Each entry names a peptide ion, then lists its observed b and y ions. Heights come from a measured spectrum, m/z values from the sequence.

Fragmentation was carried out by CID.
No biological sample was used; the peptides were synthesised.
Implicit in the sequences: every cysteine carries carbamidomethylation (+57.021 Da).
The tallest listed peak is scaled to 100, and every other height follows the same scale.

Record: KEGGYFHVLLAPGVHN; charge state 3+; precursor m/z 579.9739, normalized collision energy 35
185.098	2	y3 2+
213.608	2	y4 2+
258.145	2	b2
262.135	3	y5 2+
270.120	9	y2
297.653	1	y6 2+
369.188	3	y3
372.188	1	b4
410.193	61	b7 2+
410.737	30	y8 2+
426.210	5	y4
459.727	100	b8 2+
516.269	56	b9 2+
523.262	86	y5
528.801	3	y10 2+
535.251	3	b5
572.811	12	b10 2+
594.299	46	y6
602.335	1	y11 2+
608.330	100	b11 2+
656.856	2	b12 2+
682.320	13	b6
683.867	6	y12 2+
685.367	11	b13 2+
707.383	56	y7
712.378	4	y13 2+
734.901	34	b14 2+
740.888	28	y14 2+
803.430	24	b15 2+
805.410	69	y15 2+
819.378	27	b7
820.468	76	y8
918.447	6	b8
919.536	13	y9
1031.531	2	b9
1144.615	1	b10
1215.652	2	b11

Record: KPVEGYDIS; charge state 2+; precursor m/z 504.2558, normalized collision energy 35
219.134	5	y2
226.155	3	b2
325.223	7	b3
334.161	3	y3
337.679	1	b6 2+
395.193	8	b7 2+
451.735	100	b8 2+
454.266	7	b4
497.224	2	y4
554.246	3	y5
674.351	9	b6
683.288	4	y6
782.357	2	y7
789.378	62	b7
879.409	2	y8
902.462	80	b8

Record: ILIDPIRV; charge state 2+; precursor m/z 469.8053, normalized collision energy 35
227.175	51	b2
242.666	2	y4 2+
274.187	2	y2
340.259	12	b3
356.721	9	y6 2+
411.266	38	b7 2+
413.263	6	y7 2+
455.286	17	b4
484.324	24	y4
599.351	43	y5
665.423	1	b6
712.435	100	y6
821.524	17	b7
825.519	3	y7

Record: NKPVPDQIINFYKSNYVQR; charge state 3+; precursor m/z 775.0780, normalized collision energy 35
283.158	3	y4 2+
303.178	2	y2
340.198	7	b3
402.246	3	y3
439.266	26	b4
446.748	2	b8 2+
447.743	4	y7 2+
503.290	3	b9 2+
529.275	5	y8 2+
536.319	1	b5
560.311	3	b10 2+
565.309	3	y4
602.809	3	y9 2+
633.846	8	b11 2+
651.346	7	b6
659.831	8	y10 2+
679.352	6	y5
715.377	3	b12 2+
716.373	6	y11 2+
766.384	25	y6
779.405	1	b7
822.941	2	b14 2+
836.944	9	y13 2+
879.962	2	b15 2+
892.489	5	b8
894.479	17	y7
942.984	100	y15 2+
961.494	2	b16 2+
992.518	31	y16 2+
1005.573	4	b9
1011.028	2	b17 2+
1041.044	9	y17 2+
1057.542	9	y8
1119.616	3	b10
1204.611	3	y9
1266.684	2	b11
1318.654	4	y10
1429.747	2	b12
1431.738	3	y11

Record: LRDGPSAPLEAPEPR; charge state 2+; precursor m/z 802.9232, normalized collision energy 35
270.192	4	b2
272.172	39	y2
385.219	17	b3
397.711	2	b8 2+
401.214	2	y3
442.241	3	b4
498.267	7	y4
533.780	7	y10 2+
539.294	2	b5
554.293	1	b11 2+
569.304	65	y5
582.306	2	y11 2+
610.817	3	y12 2+
626.326	4	b6
667.341	2	b13 2+
697.363	8	b7
698.347	7	y6
715.867	2	b14 2+
746.381	4	y14 2+
794.416	25	b8
907.500	5	b9
908.484	28	y8
979.521	7	y9
1036.542	64	b10
1066.553	1	y10
1107.579	15	b11
1163.605	6	y11
1204.632	1	b12
1220.627	36	y12
1333.675	100	b13
1335.654	12	y13
1430.727	2	b14

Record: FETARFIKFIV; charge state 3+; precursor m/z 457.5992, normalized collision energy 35
231.170	7	y2
277.118	21	b2
378.239	2	y3
433.232	1	b7 2+
497.279	9	b8 2+
506.334	2	y4
547.840	100	y9 2+
570.814	4	b9 2+
612.361	39	y10 2+
619.418	2	y5
627.356	10	b10 2+
865.457	4	b7

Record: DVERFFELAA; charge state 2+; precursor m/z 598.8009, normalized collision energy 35
274.176	2	y3
403.219	3	y4
500.246	2	b4
518.759	29	b8 2+
541.287	5	y9 2+
550.287	3	y5
554.277	100	b9 2+
647.315	1	b5
794.383	6	b6
923.426	7	b7
1036.510	14	b8

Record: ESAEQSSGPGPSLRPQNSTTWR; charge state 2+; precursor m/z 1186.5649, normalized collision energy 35
563.294	5	y4
650.326	7	y5
721.879	5	y12 2+
764.369	10	y6
798.916	12	y14 2+
827.426	12	y15 2+
861.906	2	b17 2+
870.942	10	y16 2+
892.427	2	y7
905.422	7	b18 2+
914.458	10	y17 2+
930.380	5	b10
978.488	88	y18 2+
989.480	95	y8
1043.009	5	y19 2+
1078.528	14	y20 2+
1099.509	7	b21 2+
1114.465	2	b12
1122.044	100	y21 2+
1145.581	10	y9
1258.665	2	y10
1383.650	36	b14
1442.750	2	y12
1608.761	7	b16
1722.804	5	b17

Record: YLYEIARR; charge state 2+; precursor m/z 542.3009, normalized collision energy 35
175.119	49	y1
258.174	24	y4 2+
277.155	58	b2
322.696	8	y5 2+
331.220	5	y2
402.257	25	y3
404.227	88	y6 2+
440.218	25	b3
455.245	12	b7 2+
460.769	46	y7 2+
515.341	59	y4
569.261	20	b4
644.384	22	y5
682.345	8	b5
753.382	7	b6
807.447	42	y6
909.483	100	b7
920.531	3	y7